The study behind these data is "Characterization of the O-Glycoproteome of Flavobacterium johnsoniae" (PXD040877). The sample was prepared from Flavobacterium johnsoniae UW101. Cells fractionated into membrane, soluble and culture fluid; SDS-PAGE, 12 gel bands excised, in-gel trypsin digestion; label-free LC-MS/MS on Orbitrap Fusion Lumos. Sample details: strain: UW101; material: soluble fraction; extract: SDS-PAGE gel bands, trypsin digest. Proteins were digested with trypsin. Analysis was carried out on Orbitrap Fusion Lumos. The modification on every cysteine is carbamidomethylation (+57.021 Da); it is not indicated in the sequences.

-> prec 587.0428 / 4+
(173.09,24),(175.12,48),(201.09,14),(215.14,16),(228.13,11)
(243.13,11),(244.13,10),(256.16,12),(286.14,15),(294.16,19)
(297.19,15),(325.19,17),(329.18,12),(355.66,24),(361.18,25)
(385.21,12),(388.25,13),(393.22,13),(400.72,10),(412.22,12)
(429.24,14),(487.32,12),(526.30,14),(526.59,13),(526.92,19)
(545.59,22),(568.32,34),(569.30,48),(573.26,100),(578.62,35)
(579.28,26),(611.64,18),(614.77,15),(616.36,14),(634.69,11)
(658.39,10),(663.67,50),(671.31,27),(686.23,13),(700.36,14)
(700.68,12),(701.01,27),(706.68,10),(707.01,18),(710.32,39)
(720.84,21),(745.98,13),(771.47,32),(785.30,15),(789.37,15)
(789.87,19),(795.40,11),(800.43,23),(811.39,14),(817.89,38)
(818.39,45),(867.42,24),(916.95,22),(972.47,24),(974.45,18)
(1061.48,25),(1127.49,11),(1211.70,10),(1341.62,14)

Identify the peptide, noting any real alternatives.
GGLEGVVVGHVLTCEKHPDADR
Probability correct: 0.99
Could also be: none in contention

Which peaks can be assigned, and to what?
175.12 -> y1; 361.18 -> y3; 573.26 -> y5; 710.32 -> y6; 355.66 -> y6++; 1127.49 -> y9; 614.77 -> y10++; 1341.62 -> y11; 671.31 -> y11++; 720.84 -> y12++; 789.37 -> y13++; 526.59 -> y13+++; 817.89 -> y14++; 545.59 -> y14+++; 867.42 -> y15++; 578.62 -> y15+++; 916.95 -> y16++; 611.64 -> y16+++; 663.67 -> y18+++; 706.68 -> y19+++; 228.13 -> b3; 215.14 -> int(LT); 243.13 -> int(LE); 256.16 -> int(GVV); 286.14 -> int(EGV); 294.16 -> int(VGH); 385.21 -> int(EGVV); 393.22 -> int(VVGH); 526.92 -> y13+++ isotope; 707.01 -> y19+++ isotope; 789.87 -> y13++ isotope; 818.39 -> y14++ isotope

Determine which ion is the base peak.
The ion y5 accounts for m/z 573.26: the last 5 residues (PDADR), charge 1+.

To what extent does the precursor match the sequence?
The calculated m/z comes out at 587.0471, for an error of -7.4 ppm.

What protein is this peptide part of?
Phenylalanine--tRNA ligase beta subunit (pheT, A5FFM8), residues 43 to 64.

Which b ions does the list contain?
b3.